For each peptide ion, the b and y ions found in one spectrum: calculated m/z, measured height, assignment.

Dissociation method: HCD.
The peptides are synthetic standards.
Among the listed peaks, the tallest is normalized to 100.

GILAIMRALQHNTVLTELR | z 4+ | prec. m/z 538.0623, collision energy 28
660.379: 100 = y_17³⁺
622.684: 35 = y_16³⁺
631.377: 15 = y_5
518.293: 13 = y_4
171.113: 12 = b_2
599.005: 12 = y_15³⁺
288.203: 9 = y_2
831.493: 7 = y_7
541.801: 6 = y_9²⁺
730.446: 6 = y_6
945.536: 6 = y_8
284.197: 5 = b_3
561.310: 3 = y_14³⁺
710.398: 3 = b_13²⁺
841.462: 3 = y_14²⁺
355.234: 2 = b_4
417.246: 2 = y_3
759.932: 2 = b_14²⁺
898.004: 2 = y_15²⁺

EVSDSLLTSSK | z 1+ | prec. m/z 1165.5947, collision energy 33
422.225: 100 = y_4
535.309: 77 = y_5
735.425: 41 = y_7
631.293: 39 = b_6
321.177: 34 = y_3
518.209: 30 = b_5
937.484: 25 = y_9
648.393: 22 = y_6
234.145: 17 = y_2
744.377: 17 = b_7
431.177: 12 = b_4
850.452: 11 = y_8
316.150: 10 = b_3
845.425: 10 = b_8
229.118: 9 = b_2
147.113: 6 = y_1
932.457: 3 = b_9
1036.552: 3 = y_10

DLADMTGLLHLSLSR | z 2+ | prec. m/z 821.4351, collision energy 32
995.600: 100 = y_9
1096.647: 91 = y_10
712.410: 86 = y_6
229.118: 73 = b_2
825.494: 66 = y_7
415.182: 43 = b_4
1342.715: 43 = y_12
462.267: 39 = y_4
575.351: 38 = y_5
707.380: 32 = y_13²⁺
1227.688: 32 = y_11
300.155: 29 = b_3
614.348: 29 = y_11²⁺
1413.752: 25 = y_13
938.578: 21 = y_8
548.827: 19 = y_10²⁺
671.861: 18 = y_12²⁺
498.303: 14 = y_9²⁺
262.151: 12 = y_2
1067.519: 12 = b_10
817.376: 11 = b_8
175.119: 9 = y_1
763.922: 9 = y_14²⁺
375.235: 8 = y_3
704.292: 7 = b_7
546.223: 6 = b_5
1180.603: 6 = b_11
413.251: 4 = y_7²⁺
647.271: 4 = b_6
930.460: 4 = b_9
1267.635: 3 = b_12

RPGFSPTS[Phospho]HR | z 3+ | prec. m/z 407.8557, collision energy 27
545.283: 100 = b_5
458.251: 71 = b_4
339.142: 25 = y_5²⁺
311.183: 23 = b_3
175.119: 16 = y_1
677.277: 15 = y_5
312.178: 13 = y_2
273.145: 11 = b_5²⁺
254.161: 7 = b_2
479.176: 6 = y_3
156.593: 3 = y_2²⁺
382.658: 3 = y_6²⁺
321.672: 2 = b_6²⁺
743.383: 1 = b_7
764.309: 1 = y_6

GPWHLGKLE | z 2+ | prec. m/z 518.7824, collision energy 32
696.404: 100 = y_6
155.081: 85 = b_2
445.256: 74 = b_8²⁺
591.304: 69 = b_5
446.261: 64 = y_4
559.345: 64 = y_5
148.060: 62 = y_1
261.145: 53 = y_2
776.420: 47 = b_7
388.714: 46 = b_7²⁺
478.220: 44 = b_4
882.483: 40 = y_7
648.325: 39 = b_6
341.161: 29 = b_3
348.706: 25 = y_6²⁺
490.272: 17 = y_8²⁺
889.504: 17 = b_8
441.745: 14 = y_7²⁺

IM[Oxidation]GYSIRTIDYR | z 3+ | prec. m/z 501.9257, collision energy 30
338.182: 100 = y_2
622.325: 64 = y_10²⁺
695.843: 42 = y_11²⁺
261.127: 6 = b_2
512.283: 5 = y_8²⁺
175.119: 4 = y_1
593.814: 4 = y_9²⁺
453.209: 2 = y_3
583.797: 2 = b_10²⁺
667.341: 2 = y_5

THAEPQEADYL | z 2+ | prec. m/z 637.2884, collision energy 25
979.412: 100 = b_9
295.165: 30 = y_2
439.194: 28 = b_4
490.209: 23 = b_9²⁺
397.177: 20 = b_7²⁺
864.385: 17 = b_8
1142.475: 17 = b_10
664.305: 16 = b_6
793.348: 16 = b_7
432.696: 11 = b_8²⁺
132.102: 9 = y_1
571.741: 6 = b_10²⁺
835.383: 6 = y_7
239.114: 3 = b_2
310.151: 3 = b_3
332.656: 3 = b_6²⁺
410.192: 3 = y_3
610.272: 2 = y_5
536.246: 1 = b_5

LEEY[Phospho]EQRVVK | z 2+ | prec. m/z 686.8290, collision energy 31
565.766: 100 = y_8²⁺
243.134: 86 = b_2
1130.524: 83 = y_8
514.708: 78 = b_7²⁺
630.287: 60 = y_9²⁺
147.113: 59 = y_1
1226.545: 54 = b_9
1001.482: 49 = y_7
1127.477: 43 = b_8
246.181: 41 = y_2
564.242: 38 = b_8²⁺
758.452: 31 = y_6
629.409: 30 = y_5
501.244: 21 = y_7²⁺
1028.408: 21 = b_7
372.177: 20 = b_3
501.351: 18 = y_4
615.206: 12 = b_4
345.250: 11 = y_3
1259.567: 11 = y_9
613.776: 7 = b_9²⁺
744.249: 5 = b_5
872.307: 3 = b_6

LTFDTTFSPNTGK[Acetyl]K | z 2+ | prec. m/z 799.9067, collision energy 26
773.415: 100 = y_7
686.383: 89 = y_6
920.484: 80 = y_8
1021.531: 57 = y_9
1122.579: 38 = y_10
1237.606: 36 = y_11
215.139: 28 = b_2
1384.674: 26 = y_12
477.234: 17 = b_4
374.240: 12 = y_3
578.282: 11 = b_5
475.287: 9 = y_4
692.841: 9 = y_12²⁺
147.113: 8 = y_1
589.330: 5 = y_5
317.218: 4 = y_2
679.330: 4 = b_6
913.430: 4 = b_8
826.398: 3 = b_7
1485.722: 3 = y_13
362.207: 2 = b_3
561.793: 2 = y_10²⁺
743.365: 2 = y_13²⁺